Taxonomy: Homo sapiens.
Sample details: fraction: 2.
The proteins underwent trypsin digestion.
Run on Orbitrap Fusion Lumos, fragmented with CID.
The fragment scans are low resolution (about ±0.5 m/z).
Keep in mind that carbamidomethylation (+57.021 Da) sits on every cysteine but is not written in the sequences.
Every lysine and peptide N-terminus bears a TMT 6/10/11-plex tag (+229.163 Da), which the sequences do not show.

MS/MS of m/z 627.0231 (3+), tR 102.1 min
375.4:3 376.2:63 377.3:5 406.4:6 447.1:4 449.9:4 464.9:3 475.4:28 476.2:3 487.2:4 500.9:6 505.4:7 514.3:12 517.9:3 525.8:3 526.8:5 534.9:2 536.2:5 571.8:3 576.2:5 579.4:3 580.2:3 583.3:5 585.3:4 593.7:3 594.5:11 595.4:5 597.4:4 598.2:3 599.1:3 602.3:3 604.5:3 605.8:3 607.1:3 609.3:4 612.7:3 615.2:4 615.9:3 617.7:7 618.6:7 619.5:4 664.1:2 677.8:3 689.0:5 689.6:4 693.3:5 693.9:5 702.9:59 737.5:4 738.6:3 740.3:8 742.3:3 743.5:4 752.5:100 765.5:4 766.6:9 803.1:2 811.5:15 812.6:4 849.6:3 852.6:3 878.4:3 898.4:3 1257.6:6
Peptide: NAVLLASEDDFVK, 0.99
PTMs: only the fixed ones; Formula: C79[13C]8H141N17[15N]2O26; Intensity explained: 62%; Bond coverage: 9 of 12; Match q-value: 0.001; Source protein: Alpha-tocopherol transfer protein-like (TTPAL, Q9BTX7); Protein's organism: Homo sapiens; Neutral mass: 1878.047 Da; Peptide ends: one end was not made by the enzyme; Order not fixed by the main ion series: N1-V3
Matched peaks:
376.2 → y1 +K
475.4 → y2 +V
737.5 → y4 +DF
852.6 → y5 +D
534.9 → y7²⁺ +SE
514.3 → b3 +NAV
740.3 → b5 +LL
811.5 → b6 +A
898.4 → b7 +S
571.8 → b9²⁺ +ED
1257.6 → b10 +D
702.9 → b11²⁺ +F
752.5 → b12²⁺ +V
377.3 → y1+i
476.2 → y2+i
812.6 → b6+i